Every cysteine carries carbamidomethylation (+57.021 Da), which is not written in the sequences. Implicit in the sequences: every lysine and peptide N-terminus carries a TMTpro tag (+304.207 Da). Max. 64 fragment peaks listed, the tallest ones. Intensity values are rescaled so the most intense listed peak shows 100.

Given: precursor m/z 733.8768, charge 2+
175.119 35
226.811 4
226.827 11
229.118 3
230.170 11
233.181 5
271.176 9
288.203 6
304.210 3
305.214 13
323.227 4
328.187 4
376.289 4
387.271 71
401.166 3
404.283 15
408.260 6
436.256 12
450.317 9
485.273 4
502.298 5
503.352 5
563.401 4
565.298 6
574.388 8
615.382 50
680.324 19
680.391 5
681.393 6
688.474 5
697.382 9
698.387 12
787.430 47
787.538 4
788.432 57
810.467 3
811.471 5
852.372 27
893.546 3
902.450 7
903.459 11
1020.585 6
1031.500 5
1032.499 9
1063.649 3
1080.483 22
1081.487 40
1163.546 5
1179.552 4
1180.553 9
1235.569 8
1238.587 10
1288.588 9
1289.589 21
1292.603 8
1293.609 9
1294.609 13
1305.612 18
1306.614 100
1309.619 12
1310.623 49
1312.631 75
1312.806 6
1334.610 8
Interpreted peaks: y1 at 175.119, y2 at 288.203, y3 at 387.271, y4 at 502.298, y5 at 615.382, y7 at 787.430, y8 at 902.450, y9 at 1031.500, b1 at 436.256, b2 at 565.298, b3 at 680.324, b5 at 852.372, b7 at 1080.483, b8 at 1179.552, y2-NH3 at 271.176, y4-NH3 at 485.273, a1 at 408.260, internal LDV at 328.187, internal DGDL at 401.166, whole tag at 305.214
Call: MEDGDLDVLR 99%
Mods: only the fixed ones
Theoretical neutral mass: 1465.7407 Da
Precursor mass error: -1.1 ppm
Backbone bonds with an ion: 8 of 9
Neutral mass: 1465.739 Da
Stretches of unproven order: G4-D5

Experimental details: For digestion, trypsin was used. Acquisition was done on Orbitrap Fusion Lumos.